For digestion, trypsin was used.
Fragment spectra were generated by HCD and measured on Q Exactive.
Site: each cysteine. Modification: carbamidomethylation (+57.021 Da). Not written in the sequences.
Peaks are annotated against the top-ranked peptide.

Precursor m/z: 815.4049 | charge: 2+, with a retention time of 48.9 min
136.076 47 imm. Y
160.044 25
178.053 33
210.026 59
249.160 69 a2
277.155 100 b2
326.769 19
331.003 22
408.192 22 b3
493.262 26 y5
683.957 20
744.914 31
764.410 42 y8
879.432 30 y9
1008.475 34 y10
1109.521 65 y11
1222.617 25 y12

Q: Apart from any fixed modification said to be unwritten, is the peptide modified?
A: No reportable modification.

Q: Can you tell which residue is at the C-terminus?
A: Lysine, written K.

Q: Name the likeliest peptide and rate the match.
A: LYMLTEDGTLSTTGK
Match probability: 99%

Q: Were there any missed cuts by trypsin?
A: Count: 0.

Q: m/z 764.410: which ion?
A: Peak at m/z 764.410, assigned y8: the last 8 residues (GTLSTTGK), charge 1+.

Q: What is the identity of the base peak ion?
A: m/z 277.155 is identified as b2, representing the first 2 residues (LY), charge 1+.

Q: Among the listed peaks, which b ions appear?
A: b2 and b3.